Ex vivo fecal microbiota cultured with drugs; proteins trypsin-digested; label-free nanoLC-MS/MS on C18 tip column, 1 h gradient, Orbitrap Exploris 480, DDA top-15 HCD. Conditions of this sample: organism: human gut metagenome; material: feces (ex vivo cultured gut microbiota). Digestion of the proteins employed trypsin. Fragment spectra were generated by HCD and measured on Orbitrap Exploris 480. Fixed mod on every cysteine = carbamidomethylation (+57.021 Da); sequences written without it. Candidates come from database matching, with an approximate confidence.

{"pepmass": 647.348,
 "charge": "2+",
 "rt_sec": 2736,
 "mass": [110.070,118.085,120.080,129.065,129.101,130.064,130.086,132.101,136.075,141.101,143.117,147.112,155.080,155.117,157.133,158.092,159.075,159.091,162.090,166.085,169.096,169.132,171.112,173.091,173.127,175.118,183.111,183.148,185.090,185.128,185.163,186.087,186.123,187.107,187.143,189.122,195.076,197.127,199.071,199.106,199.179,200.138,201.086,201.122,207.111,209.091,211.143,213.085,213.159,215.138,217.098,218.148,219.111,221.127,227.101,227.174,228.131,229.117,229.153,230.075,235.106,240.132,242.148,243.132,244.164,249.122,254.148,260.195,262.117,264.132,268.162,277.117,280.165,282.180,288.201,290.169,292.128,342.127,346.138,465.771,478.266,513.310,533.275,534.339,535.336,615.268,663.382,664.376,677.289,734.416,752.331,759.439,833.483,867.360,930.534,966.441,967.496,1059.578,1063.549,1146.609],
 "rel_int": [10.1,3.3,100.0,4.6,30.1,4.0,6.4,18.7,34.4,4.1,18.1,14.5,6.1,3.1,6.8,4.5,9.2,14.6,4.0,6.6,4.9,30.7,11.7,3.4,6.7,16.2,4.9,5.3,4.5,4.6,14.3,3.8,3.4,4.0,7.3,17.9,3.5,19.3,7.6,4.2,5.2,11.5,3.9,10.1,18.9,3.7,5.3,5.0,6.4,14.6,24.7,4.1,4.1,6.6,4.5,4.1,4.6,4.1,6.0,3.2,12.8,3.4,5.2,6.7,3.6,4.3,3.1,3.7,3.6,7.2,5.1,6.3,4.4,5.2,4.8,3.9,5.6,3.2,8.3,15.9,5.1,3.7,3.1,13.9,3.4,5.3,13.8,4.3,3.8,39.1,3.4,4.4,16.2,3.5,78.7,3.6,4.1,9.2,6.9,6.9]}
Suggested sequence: unidentified
Measured neutral mass: 1292.681 Da